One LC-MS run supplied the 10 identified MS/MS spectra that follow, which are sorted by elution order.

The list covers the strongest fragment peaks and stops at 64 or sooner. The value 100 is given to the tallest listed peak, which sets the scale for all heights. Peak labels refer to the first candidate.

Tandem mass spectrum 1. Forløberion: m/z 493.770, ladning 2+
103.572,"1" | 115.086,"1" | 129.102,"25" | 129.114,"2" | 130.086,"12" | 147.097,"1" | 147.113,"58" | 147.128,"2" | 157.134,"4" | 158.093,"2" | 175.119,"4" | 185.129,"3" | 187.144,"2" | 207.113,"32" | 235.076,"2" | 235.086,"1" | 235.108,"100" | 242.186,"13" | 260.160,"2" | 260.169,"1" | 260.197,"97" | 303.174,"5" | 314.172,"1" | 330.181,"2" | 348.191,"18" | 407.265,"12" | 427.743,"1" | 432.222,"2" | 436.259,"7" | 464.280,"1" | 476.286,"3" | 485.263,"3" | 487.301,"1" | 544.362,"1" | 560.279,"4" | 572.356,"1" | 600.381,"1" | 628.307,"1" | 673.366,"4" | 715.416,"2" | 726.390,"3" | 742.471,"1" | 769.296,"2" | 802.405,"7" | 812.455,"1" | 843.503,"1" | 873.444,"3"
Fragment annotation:
- y(1), 175.12
- y(3), 432.22
- y(4), 560.28
- y(5), 673.37
- y(6), 802.41
- y(7), 873.44
- b(2), 185.13
- b(3), 314.17
- y(1)-NH3, 158.09
- a(2), 157.13
- R immonium, 129.11
Peptide call: LAEIQEQR, probability 90%
Mods: none
Bond coverage: 6 of 7
Precursor neutral mass: 985.525 Da

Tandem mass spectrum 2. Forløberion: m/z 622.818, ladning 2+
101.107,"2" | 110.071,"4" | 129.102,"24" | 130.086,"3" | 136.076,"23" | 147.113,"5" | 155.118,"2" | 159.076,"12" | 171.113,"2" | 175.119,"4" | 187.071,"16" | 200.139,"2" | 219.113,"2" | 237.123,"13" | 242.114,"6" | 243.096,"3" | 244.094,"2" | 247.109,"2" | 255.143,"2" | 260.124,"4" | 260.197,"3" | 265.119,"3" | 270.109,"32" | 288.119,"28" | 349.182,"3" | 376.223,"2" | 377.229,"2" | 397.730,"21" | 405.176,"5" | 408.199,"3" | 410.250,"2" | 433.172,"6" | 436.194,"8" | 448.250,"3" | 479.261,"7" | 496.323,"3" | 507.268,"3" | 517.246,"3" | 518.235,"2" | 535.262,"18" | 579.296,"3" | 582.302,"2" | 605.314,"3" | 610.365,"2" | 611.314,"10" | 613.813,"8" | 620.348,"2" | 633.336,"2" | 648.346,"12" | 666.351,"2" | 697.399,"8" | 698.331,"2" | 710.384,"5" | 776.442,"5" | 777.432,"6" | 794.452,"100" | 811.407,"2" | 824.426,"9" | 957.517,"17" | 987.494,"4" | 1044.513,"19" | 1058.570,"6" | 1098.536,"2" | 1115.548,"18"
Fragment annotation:
- y(1), 147.11
- y(2), 260.20
- y(4), 496.32
- y(5), 610.37
- y(6), 697.40
- y(7), 794.45
- y(7) 2+, 397.73
- y(8), 957.52
- y(8) 2+, 479.26
- y(9), 1058.57
- b(2), 187.07
- b(3), 288.12
- y(1)-H2O, 129.10
- y(1)-NH3, 130.09
- y(7)-H2O, 776.44
- y(7)-NH3, 777.43
- b(3)-H2O, 270.11
- b(4)-H2O, 433.17
- a(2), 159.08
- a(3), 260.12
- prec-H2O 2+, 613.81
- internal-TY-CO, 237.12
- internal-TY-H2O, 247.11
- internal-TY, 265.12
- internal-PSNH, 436.19
- internal-PSNHV, 535.26
- internal-PSNHVL, 648.35
- K immonium, 101.11
- H immonium, 110.07
- Y immonium, 136.08
Peptide call: DATYPSNHVLK, probability 99%
Mods: none
Bond coverage: 8 of 10
Precursor neutral mass: 1243.621 Da
Further peaks fit a co-eluting peptide: KAGYNVYVSSR, 2+, precursor 622.33. Ions: y(1) 175.12, b(2) 200.14, y(3) 349.18, y(4) 448.25, y(5) 611.31, b(6) 633.34, y(6) 710.38, y(7) 824.43, y(8) 987.49, y(9) 1044.51, y(10) 1115.55

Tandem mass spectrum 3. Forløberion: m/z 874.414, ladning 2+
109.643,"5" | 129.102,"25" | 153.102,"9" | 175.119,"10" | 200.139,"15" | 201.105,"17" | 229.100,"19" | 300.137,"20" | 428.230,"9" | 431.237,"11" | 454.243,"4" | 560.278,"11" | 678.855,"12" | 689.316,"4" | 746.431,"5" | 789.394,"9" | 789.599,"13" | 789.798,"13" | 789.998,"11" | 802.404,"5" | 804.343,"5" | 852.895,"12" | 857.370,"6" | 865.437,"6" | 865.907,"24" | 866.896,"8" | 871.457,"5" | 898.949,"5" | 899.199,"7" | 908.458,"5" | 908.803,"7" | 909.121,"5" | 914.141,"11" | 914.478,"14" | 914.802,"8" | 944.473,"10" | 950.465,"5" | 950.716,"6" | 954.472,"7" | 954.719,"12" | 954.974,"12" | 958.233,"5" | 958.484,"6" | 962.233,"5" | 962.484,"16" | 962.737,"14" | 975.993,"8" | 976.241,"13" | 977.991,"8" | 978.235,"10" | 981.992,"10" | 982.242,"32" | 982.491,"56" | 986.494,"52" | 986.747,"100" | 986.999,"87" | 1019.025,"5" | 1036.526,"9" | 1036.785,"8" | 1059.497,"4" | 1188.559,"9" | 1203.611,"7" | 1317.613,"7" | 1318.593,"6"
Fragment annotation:
- y(1), 175.12
- y(3), 431.24
- y(4), 560.28
- y(5), 689.32
- y(6), 802.40
- y(8), 944.47
- y(11) 2+, 678.86
- b(6), 804.34
- b(9), 1059.50
- b(10), 1188.56
- b(11), 1317.61
- b(7)-H2O, 857.37
- prec-NH3 2+, 865.91
Peptide call: MMEQQRAALEEQQR, probability 90%
Mods: none
Bond coverage: 7 of 13
Precursor neutral mass: 1746.813 Da

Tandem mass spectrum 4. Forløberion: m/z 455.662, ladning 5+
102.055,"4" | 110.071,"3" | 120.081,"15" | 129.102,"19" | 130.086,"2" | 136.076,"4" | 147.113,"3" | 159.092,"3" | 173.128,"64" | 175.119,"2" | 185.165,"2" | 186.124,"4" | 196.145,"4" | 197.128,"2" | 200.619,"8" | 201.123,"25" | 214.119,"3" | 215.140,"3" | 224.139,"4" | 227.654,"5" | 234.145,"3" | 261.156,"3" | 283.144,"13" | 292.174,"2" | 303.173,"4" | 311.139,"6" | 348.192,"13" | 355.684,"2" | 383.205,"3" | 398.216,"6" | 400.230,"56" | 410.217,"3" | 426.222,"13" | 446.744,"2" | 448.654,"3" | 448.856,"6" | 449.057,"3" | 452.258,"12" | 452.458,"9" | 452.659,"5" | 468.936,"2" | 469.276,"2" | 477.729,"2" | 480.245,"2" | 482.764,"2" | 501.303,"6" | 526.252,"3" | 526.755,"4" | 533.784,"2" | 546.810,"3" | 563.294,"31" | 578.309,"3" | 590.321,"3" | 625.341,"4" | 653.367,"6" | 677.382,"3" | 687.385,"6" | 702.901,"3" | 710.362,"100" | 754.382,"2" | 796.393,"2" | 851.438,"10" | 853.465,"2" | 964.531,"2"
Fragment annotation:
- y(1), 147.11
- y(2), 261.16
- y(3), 398.22
- y(5), 625.34
- y(6), 754.38
- y(7), 851.44
- y(7) 2+, 426.22
- y(8) 2+, 482.76
- y(9) 2+, 546.81
- y(11) 2+, 653.37
- y(12) 2+, 702.90
- y(12) 3+, 468.94
- b(2) 2+, 129.10
- y(1)-NH3, 130.09
- b(7)-NH3, 853.47
- prec-NH3 5+, 452.26
- E immonium, 102.06
- H immonium, 110.07
- prec-NH3 5+ M+1, 452.46
- prec-NH3 5+ M+2, 452.66
- y(12) 3+ M+1, 469.28
Peptide call: KKELEELVNVKIPENLHNK, probability 99%
Mods: none
Bond coverage: 11 of 18
Precursor neutral mass: 2273.274 Da
Further peaks fit a co-eluting peptide: SIFYPAGR, 2+, precursor 455.74. Ions: y(1) 175.12, b(2) 201.12, b(3) 348.19, y(4) 400.23, y(5) 563.29, y(6) 710.36

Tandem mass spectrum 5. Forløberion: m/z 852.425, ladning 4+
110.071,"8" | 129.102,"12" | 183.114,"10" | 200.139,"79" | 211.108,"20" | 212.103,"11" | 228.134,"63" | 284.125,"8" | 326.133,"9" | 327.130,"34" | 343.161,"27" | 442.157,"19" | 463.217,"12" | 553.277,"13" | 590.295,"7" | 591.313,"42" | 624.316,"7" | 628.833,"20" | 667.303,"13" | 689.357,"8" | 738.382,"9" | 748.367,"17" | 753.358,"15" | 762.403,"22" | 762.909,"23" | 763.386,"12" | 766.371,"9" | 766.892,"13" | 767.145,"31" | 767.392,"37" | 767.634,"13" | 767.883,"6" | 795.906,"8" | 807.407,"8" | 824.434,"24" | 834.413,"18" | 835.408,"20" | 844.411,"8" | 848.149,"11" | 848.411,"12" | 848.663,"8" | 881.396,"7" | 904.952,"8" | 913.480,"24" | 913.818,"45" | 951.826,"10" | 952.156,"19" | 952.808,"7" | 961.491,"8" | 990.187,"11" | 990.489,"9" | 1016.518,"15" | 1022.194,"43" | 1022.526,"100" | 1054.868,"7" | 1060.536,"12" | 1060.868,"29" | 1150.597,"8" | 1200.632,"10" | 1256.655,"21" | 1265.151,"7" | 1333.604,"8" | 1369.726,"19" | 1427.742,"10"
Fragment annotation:
- y(11), 1256.66
- y(11) 2+, 628.83
- y(12), 1369.73
- y(14) 2+, 762.40
- y(17) 2+, 961.49
- y(19) 3+, 738.38
- y(20) 2+, 1150.60
- y(20) 3+, 767.39
- y(24) 3+, 913.48
- y(25) 3+, 951.83
- y(27) 3+, 1022.19
- y(27) 4+, 766.89
- y(28) 3+, 1060.54
- b(2), 228.13
- b(3), 343.16
- y(1)-H2O, 129.10
- b(2)-NH3, 211.11
- b(3)-NH3, 326.13
- b(23)-H2O 2+, 1265.15
- a(2), 200.14
- internal-DPN, 327.13
- internal-DPND, 442.16
- H immonium, 110.07
- y(14) 2+ M+1, 762.91
- y(27) 4+ M+1, 767.15
- y(24) 3+ M+1, 913.82
- y(25) 3+ M+1, 952.16
- y(27) 3+ M+1, 1022.53
- y(28) 3+ M+1, 1060.87
Peptide call: NLDPNDPIEVSYKHNFPGLPNGKDNKDQLK, probability 90%
Mods: none
Bond coverage: 10 of 29
Precursor neutral mass: 3405.671 Da

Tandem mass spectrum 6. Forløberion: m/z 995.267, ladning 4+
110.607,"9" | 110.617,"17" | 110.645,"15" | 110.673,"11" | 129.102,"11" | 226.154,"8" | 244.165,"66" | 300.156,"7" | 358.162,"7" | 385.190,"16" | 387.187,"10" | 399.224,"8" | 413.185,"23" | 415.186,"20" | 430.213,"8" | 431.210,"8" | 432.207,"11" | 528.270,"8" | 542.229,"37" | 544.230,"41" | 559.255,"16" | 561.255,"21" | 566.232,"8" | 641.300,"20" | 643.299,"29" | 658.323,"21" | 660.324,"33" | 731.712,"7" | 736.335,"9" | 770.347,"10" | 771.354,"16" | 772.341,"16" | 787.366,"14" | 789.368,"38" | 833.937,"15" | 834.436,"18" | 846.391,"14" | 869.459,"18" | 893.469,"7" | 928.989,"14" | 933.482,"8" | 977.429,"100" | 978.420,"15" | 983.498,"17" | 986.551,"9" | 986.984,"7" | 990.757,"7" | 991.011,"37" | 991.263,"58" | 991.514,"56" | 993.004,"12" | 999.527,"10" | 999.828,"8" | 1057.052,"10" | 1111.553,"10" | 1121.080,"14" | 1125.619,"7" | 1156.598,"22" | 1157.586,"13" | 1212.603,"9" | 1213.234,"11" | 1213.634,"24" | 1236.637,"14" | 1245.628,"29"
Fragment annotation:
- y(2), 244.17
- y(10), 1125.62
- y(18) 2+, 893.47
- y(19) 2+, 928.99
- y(20) 2+, 993.00
- y(21) 2+, 1057.05
- y(22) 2+, 1121.08
- y(23) 2+, 1156.60
- b(8), 983.50
- b(9), 1111.55
- b(13) 2+, 833.94
- b(14) 2+, 869.46
- b(15) 2+, 933.48
- b(18) 3+, 731.71
- b(33) 3+, 1212.60
- b(34) 3+, 1245.63
- y(1)-H2O, 129.10
- y(2)-H2O, 226.15
- prec-H2O 4+, 990.76
- prec-NH3 4+, 991.01
- internal-GLE, 300.16
- internal-SGLE, 387.19
- b(13) 2+ M+1, 834.44
- prec-NH3 4+ M+1, 991.26
- prec-NH3 4+ M+2, 991.51
Peptide call: QLNRENLDQWQKLAQQQAAASSSSGLELERPASVPK, probability 90%
Mods: none
Bond coverage: 11 of 35
Precursor neutral mass: 3977.039 Da

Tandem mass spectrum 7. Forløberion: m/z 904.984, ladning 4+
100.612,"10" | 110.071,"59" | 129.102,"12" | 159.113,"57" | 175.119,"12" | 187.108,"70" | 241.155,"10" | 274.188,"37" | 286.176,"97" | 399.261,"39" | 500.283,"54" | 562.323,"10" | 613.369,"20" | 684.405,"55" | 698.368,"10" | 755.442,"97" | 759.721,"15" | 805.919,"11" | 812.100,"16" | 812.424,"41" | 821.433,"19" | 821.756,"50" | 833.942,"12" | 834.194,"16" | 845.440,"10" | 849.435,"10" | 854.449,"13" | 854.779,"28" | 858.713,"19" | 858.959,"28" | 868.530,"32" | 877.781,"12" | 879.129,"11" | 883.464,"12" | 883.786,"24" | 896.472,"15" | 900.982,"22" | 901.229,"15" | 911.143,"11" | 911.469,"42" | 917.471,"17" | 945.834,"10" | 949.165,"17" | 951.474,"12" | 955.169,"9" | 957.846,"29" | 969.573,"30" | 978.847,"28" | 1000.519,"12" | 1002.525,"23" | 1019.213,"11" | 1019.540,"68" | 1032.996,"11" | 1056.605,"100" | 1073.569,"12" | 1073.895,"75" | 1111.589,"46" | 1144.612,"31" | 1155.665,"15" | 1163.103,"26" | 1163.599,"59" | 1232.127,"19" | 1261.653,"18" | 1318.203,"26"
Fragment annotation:
- y(1), 175.12
- y(2), 274.19
- y(4), 500.28
- y(5), 613.37
- y(6), 684.41
- y(7), 755.44
- y(8), 868.53
- y(9), 969.57
- y(10), 1056.61
- y(11), 1155.67
- y(19) 3+, 698.37
- y(28) 3+, 1019.21
- y(29) 3+, 1073.57
- b(2), 187.11
- b(3), 286.18
- b(4), 399.26
- b(5), 562.32
- b(21) 2+, 1163.10
- b(22) 3+, 821.43
- b(23) 3+, 854.45
- b(24) 3+, 883.46
- a(2), 159.11
- H immonium, 110.07
- b(23) 3+ M+1, 854.78
- b(21) 2+ M+1, 1163.60
Peptide call: SVVLYGQHVLGEELTSRQVNDHVSTIAAIPEVR, probability 99%
Mods: none
Bond coverage: 16 of 32
Precursor neutral mass: 3615.907 Da

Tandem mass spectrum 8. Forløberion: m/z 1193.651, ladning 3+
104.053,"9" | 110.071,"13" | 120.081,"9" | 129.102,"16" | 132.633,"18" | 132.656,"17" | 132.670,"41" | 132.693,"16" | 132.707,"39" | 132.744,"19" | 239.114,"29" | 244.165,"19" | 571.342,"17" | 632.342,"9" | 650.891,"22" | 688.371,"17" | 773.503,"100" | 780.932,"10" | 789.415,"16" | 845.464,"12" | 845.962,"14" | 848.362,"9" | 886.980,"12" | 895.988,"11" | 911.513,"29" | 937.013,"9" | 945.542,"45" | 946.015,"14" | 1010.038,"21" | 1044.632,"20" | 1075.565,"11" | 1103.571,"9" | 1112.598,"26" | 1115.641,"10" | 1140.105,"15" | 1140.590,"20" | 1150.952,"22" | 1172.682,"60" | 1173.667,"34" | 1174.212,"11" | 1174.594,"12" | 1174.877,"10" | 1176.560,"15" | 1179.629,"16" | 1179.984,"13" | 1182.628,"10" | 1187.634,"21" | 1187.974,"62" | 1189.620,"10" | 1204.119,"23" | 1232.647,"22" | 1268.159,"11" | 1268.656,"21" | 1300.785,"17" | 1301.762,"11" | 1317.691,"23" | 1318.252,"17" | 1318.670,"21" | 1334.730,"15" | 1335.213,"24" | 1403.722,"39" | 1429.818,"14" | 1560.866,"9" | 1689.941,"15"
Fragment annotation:
- y(2), 244.17
- y(6), 773.50
- y(8), 945.54
- y(9), 1044.63
- y(10), 1115.64
- y(11), 1172.68
- y(12), 1300.79
- y(12) 2+, 650.89
- y(13), 1429.82
- y(14), 1560.87
- y(14) 2+, 780.93
- y(24) 2+, 1334.73
- b(5), 571.34
- b(8), 911.51
- b(15), 1689.94
- b(15) 2+, 845.46
- b(16) 2+, 895.99
- b(18) 2+, 1010.04
- b(19) 2+, 1075.57
- b(21) 2+, 1204.12
- b(22) 2+, 1232.65
- b(23) 2+, 1268.16
- b(24) 2+, 1317.69
- b(26) 2+, 1403.72
- y(1)-H2O, 129.10
- b(16)-H2O 2+, 886.98
- b(17)-NH3 2+, 937.01
- prec-H2O 3+, 1187.63
- prec-NH3 3+, 1187.97
- M immonium, 104.05
- F immonium, 120.08
- b(15) 2+ M+1, 845.96
- b(23) 2+ M+1, 1268.66
Peptide call: MIGLRPKDIAGLFYNTVEMEKGAVGDIRIFPK, probability 90%
Mods: none
Bond coverage: 13 of 31
Precursor neutral mass: 3577.931 Da

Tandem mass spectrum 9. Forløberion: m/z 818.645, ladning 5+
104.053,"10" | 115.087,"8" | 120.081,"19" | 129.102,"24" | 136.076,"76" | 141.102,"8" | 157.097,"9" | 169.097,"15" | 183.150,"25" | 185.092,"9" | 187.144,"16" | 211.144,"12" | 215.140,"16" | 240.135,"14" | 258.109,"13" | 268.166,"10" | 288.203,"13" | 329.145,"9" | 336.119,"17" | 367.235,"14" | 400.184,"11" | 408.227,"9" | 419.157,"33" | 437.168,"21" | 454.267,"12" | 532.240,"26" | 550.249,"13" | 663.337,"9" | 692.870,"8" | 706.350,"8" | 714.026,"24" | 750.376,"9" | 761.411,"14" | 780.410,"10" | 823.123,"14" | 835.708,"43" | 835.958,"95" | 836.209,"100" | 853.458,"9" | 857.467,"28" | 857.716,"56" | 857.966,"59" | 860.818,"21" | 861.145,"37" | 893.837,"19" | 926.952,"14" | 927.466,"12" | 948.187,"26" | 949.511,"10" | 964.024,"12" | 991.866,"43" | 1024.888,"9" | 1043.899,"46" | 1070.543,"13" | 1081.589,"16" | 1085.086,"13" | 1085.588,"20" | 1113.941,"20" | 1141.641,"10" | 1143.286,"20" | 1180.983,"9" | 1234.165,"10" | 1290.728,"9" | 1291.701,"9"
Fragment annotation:
- y(17) 2+, 964.02
- y(20) 2+, 1085.09
- y(21) 2+, 1141.64
- y(21) 3+, 761.41
- y(23) 2+, 1234.17
- y(23) 3+, 823.12
- y(24) 2+, 1290.73
- y(24) 3+, 860.82
- y(25) 3+, 893.84
- y(26) 3+, 948.19
- y(27) 3+, 991.87
- y(28) 3+, 1024.89
- y(29) 3+, 1043.90
- y(30) 3+, 1081.59
- y(31) 3+, 1113.94
- b(3), 336.12
- b(4), 437.17
- b(5), 550.25
- b(6), 663.34
- b(7), 750.38
- y(1)-H2O, 129.10
- y(15)-H2O 2+, 857.97
- b(4)-H2O, 419.16
- b(5)-H2O, 532.24
- internal-GV, 157.10
- internal-PL-CO, 183.15
- internal-SP, 185.09
- internal-TL-CO, 187.14
- internal-PL, 211.14
- internal-TL, 215.14
- internal-PLG, 268.17
- internal-PLGV, 367.24
- M immonium, 104.05
- F immonium, 120.08
- Y immonium, 136.08
- y(24) 3+ M+1, 861.15
- y(20) 2+ M+1, 1085.59
Peptide call: DGYTLLSPLGVMYVLNALGGKHGIGRVDIVENRFVGMK, probability 90%
Mods: none
Bond coverage: 16 of 37
Precursor neutral mass: 4088.189 Da

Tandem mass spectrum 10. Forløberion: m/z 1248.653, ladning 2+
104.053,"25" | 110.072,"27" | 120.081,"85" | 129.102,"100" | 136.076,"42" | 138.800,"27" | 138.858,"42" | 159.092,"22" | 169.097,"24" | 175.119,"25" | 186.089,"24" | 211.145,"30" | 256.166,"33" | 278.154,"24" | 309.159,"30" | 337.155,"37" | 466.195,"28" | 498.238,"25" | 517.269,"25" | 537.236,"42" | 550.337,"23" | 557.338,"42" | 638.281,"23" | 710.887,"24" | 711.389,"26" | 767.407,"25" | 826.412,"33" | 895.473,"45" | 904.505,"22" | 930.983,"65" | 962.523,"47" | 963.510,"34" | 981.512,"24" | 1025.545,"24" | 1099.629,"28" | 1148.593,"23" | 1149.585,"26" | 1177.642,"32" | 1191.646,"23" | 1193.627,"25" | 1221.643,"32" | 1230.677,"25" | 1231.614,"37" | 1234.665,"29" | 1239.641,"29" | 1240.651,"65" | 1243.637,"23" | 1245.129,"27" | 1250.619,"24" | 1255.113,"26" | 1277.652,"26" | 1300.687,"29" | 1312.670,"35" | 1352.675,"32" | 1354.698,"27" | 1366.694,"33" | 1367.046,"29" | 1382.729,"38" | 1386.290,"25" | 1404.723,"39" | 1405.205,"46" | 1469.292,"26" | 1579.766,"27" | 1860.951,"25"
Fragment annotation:
- y(2), 278.15
- y(4), 498.24
- y(8), 826.41
- y(18) 2+, 962.52
- y(21) 2+, 1148.59
- y(1)-H2O, 129.10
- y(12)-NH3, 1312.67
- y(13)-H2O, 1382.73
- b(11)-H2O, 1149.59
- prec-H2O 2+, 1239.64
- M immonium, 104.05
- Y immonium, 136.08
- W immonium, 159.09
Peptide call: VTWGEPIIEAARAYLGSALGYMK, probability 90%
Mods: none
Bond coverage: 5 of 22
Precursor neutral mass: 2495.291 Da

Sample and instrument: Organism of origin: Akkermansia muciniphila ATCC BAA-835. Sample details: strain: MucT (ATCC BAA-835); material: cells; medium: basal medium; treatment: vehicle control; time: 12 h. The protease here was trypsin. Mass spectrometer: Orbitrap Exploris 480. Fragmentation method: HCD.